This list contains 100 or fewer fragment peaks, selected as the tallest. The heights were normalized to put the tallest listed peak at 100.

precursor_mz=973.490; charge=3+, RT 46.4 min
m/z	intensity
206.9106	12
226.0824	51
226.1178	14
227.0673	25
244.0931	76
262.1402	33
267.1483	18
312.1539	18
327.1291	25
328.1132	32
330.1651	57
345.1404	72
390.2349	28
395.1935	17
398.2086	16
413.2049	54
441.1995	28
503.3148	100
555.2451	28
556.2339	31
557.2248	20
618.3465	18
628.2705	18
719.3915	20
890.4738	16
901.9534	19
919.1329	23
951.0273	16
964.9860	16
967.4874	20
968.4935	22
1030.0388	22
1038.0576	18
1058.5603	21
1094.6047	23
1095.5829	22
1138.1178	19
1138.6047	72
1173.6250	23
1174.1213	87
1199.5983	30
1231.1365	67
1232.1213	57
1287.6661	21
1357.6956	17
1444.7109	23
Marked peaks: y2 +DK at 262.1402, y3 +K at 390.2349, y4 +L at 503.3148, y5 +D at 618.3465, y6 +T at 719.3915, y9 +PEI at 1058.5603, y17^2 at 1038.0576, y18^2 +L at 1094.6047, y19^2 +S at 1138.1178, y20^2 +A at 1173.6250, y21^2 +D at 1231.1365, y22^2 +L at 1287.6661, b2 +QD at 244.0931, b3 +T at 345.1404, b2-H2O at 226.0824, b2-NH3 at 227.0673, b3-H2O at 327.1291, b3-NH3 at 328.1132, b4-NH3 at 441.1995, b5-H2O at 555.2451, b5-NH3 at 556.2339, b21-H2O^2 at 1199.5983, precursor-H2O^3 at 967.4874, int(DTL-H2O) at 312.1539, int(DTL) at 330.1651
Candidates:
- QDTLDASLQSFQQERLPEITDLKDK: 0.90
PTMs: none
Calculated mass: 2917.4669 Da
Matched intensity: 60%
Protein match: Spectrin alpha chain, erythrocytic 1 (SPTA1, P02549)
Location: 1970-1994
Taxon: Homo sapiens
Measured neutral mass: 2917.448 Da
Order not shown by the fragments: Q1-D2, Q9-L16, P17-I19, D24-K25

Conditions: The biological material was derived from Homo sapiens. Sample details: material: lung tissue; clinical group: adjacent non-tumor lung; method: label-free LC-MS/MS, Q Exactive, basic reversed-phase fractionation; fraction: bRPLC fraction 08. enzyme=trypsin. Peptides were fragmented with HCD.